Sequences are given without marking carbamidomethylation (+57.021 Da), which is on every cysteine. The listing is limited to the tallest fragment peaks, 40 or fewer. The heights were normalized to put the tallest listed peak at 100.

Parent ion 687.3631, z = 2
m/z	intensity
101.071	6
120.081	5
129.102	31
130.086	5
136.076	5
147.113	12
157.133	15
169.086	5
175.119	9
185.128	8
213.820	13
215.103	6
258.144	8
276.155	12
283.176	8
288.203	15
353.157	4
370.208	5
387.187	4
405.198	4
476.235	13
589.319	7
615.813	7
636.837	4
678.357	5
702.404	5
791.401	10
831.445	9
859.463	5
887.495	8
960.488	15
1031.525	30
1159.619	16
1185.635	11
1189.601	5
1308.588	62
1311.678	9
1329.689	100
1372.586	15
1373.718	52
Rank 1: (+26.02)-TSKAEELLAEEK [weak, 55%]
Precursor neutral mass: 1372.712 Da
Explained peaks:
y1-H2O	129.102
y1-NH3	130.086
y1	147.113
b2	215.103
y2-H2O	258.144
y2	276.155
y3-H2O	387.187
y3	405.198
y4	476.235
y5	589.319
precursor-H2O++	678.357
y6	702.404
y7	831.445
y8	960.488
y9	1031.525
y10	1159.619
precursor	1373.718

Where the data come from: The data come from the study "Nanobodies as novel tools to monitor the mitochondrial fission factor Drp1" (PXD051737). The sample was prepared from Homo sapiens. Experimental condition: strain: U2OS; material: cell lysate pull-down (bound fraction); extract: nanotrap immunoprecipitation. Protein cleavage by trypsin. The mass spectrometer was Q Exactive HF. These are deconvoluted peaks, so an ion of higher charge, the precursor included, can appear at its 1+ m/z.